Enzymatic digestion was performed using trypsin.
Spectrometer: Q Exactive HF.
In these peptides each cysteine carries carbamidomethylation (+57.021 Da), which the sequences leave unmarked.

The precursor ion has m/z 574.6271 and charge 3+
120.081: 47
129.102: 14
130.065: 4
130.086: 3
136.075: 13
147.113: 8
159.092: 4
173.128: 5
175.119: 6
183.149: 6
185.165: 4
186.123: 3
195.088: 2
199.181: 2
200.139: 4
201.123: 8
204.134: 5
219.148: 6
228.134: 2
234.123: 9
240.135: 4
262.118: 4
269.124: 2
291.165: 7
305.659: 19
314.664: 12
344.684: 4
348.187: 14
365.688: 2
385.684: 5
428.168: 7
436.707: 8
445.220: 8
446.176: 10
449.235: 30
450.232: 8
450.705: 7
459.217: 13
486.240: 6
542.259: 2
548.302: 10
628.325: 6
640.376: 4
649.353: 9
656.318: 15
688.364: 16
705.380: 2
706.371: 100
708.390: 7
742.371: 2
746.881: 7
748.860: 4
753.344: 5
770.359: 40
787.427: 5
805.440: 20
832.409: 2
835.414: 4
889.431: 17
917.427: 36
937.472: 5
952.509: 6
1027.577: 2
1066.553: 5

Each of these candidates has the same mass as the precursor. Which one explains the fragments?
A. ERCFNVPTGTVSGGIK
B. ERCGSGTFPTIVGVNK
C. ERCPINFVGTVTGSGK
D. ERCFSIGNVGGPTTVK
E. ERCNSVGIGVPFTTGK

C
Ion matches (b and y): 2 for A, 2 for B, 17 for C, 2 for D and 3 for E.

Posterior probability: 99%
Annotated peaks: 147.113 (y1); 204.134 (y2); 291.165 (y3); 348.187 (y4); 449.235 (y5); 548.302 (y6); 649.353 (y7); 706.371 (y8); 805.440 (y9); 952.509 (y10); 1066.553 (y11); 446.176 (b3); 656.318 (b5); 770.359 (b6); 385.684 (b6++); 917.427 (b7); 459.217 (b7++); 129.102 (y1-H2O); 130.086 (y1-NH3); 186.123 (y2-H2O); 688.364 (y8-H2O); 344.684 (y8-H2O++); 787.427 (y9-H2O); 269.124 (b2-NH3); 428.168 (b3-H2O); 450.705 (b7-NH3++); 628.325 (a5); 889.431 (a7); 173.128 (int(TV-CO)); 200.139 (int(IN-CO)); 201.123 (int(TV)); 228.134 (int(IN)); 234.123 (int(NF-CO)); 262.118 (int(NF)); 120.081 (imm(F))